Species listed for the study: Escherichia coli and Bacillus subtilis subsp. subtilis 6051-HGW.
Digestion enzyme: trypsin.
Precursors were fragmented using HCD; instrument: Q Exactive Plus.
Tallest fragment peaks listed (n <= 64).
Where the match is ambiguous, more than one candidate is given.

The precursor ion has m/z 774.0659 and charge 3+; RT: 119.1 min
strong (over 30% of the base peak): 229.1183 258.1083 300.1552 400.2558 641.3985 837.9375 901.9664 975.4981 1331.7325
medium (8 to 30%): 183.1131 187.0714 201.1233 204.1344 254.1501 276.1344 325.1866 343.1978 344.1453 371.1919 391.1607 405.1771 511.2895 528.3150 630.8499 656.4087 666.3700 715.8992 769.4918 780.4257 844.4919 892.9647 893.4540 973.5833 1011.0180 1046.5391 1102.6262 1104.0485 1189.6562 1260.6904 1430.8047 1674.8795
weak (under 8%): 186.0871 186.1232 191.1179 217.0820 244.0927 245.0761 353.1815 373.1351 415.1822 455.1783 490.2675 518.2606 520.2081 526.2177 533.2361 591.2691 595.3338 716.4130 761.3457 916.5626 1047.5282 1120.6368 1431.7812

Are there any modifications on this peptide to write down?
None to report.

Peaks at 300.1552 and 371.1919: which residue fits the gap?
The spacing comes out at 71.0367. That corresponds to alanine (A), residue mass 71.0371.

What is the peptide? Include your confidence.
IDAAFQDEVAASEGFLKQPVGK
Confidence in the match: 0.99

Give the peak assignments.
| m/z | ion |
|---|---|
| 186.1232 | y2-H2O |
| 187.0714 | DA internal |
| 201.1233 | a2 |
| 204.1344 | y2 |
| 217.0820 | SE internal |
| 229.1183 | b2 |
| 244.0927 | QD internal |
| 245.0761 | DE internal |
| 254.1501 | PVG internal |
| 258.1083 | DAA internal |
| 276.1344 | FQ internal |
| 300.1552 | b3 |
| 325.1866 | QPV internal |
| 343.1978 | a4 |
| 344.1453 | DEV internal |
| 353.1815 | b4-H2O |
| 371.1919 | b4 |
| 373.1351 | QDE internal |
| 391.1607 | FQD internal |
| 400.2558 | y4 |
| 405.1771 | DAAF internal |
| 415.1822 | DEVA internal |
| 490.2675 | a5 |
| 511.2895 | y5-NH3 |
| 518.2606 | b5 |
| 528.3150 | y5 |
| 595.3338 | y11++ |
| 630.8499 | y12++ |
| 656.4087 | y6 |
| 666.3700 | y13++ |
| 715.8992 | y14++ |
| 761.3457 | b7 |
| 769.4918 | y7 |
| 780.4257 | y15++ |
| 837.9375 | y16++ |
| 892.9647 | y17-H2O++ |
| 893.4540 | y17-NH3++ |
| 901.9664 | y17++ |
| 916.5626 | y8 |
| 973.5833 | y9 |
| 975.4981 | y18++ |
| 1011.0180 | y19++ |
| 1046.5391 | y20++ |
| 1102.6262 | y10 |
| 1104.0485 | y21++ |
| 1189.6562 | y11 |
| 1260.6904 | y12 |
| 1331.7325 | y13 |
| 1430.8047 | y14 |
| 1674.8795 | y16 |

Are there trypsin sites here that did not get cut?
1 missed: after K17.

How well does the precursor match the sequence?
theoretical_mz=774.0655; error=+0.5 ppm.

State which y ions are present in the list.
y2, y4, y5, y6, y7, y8, y9, y10, y11, y12, y13, y14, y15, y16, y17, y18, y19, y20 and y21.

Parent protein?
Histidine-binding periplasmic protein (hisJ, P0AEU2, Escherichia coli), residues 177 to 198.